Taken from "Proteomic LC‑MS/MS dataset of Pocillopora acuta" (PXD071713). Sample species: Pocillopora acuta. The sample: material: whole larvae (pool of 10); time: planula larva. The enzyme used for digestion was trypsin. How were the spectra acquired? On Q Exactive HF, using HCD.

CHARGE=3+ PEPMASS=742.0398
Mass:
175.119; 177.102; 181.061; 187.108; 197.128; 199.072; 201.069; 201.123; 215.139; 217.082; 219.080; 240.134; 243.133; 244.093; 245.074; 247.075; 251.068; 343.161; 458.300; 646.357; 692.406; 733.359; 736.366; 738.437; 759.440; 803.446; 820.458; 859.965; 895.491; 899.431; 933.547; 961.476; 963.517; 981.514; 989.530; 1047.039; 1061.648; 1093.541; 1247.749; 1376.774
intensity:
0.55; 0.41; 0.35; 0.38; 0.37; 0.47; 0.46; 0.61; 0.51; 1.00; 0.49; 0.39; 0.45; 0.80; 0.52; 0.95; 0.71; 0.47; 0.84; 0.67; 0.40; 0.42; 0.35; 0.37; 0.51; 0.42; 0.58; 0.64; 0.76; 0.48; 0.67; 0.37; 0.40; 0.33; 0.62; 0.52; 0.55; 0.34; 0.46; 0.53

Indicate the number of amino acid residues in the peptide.
It contains 20 residues.

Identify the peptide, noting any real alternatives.
MDSTANEVESVKIQSFPTLK
Match confidence: probable

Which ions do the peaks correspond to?
mz,ion
217.08,int. ES
247.08,b2
458.30,y4
244.09,int. NE
895.49,y16++
933.55,y8
859.97,y15++
989.53,y18++
820.46,y7
1061.65,y9
1376.77,y12
1047.04,y19++
215.14,int. TL
219.08,a2
343.16,int. NEV
199.07,int. ES-H2O
1247.75,y11
692.41,y6
187.11,int. SV
197.13,int. TL-H2O
738.44,y13++
736.37,parent-NH3+++

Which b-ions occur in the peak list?
b2.

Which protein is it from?
Protein disulfide-isomerase (pdam_00000527, A0A3M6TYB6, Pocillopora damicornis), residues 422 to 441; the same sequence is also encoded elsewhere (other genes: 1).

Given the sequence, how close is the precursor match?
The theoretical value, m/z 742.0437, yields a relative error of -5.3 ppm.

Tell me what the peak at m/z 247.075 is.
mz=247.075; ion=b2; description=the first 2 residues (MD), charge 1+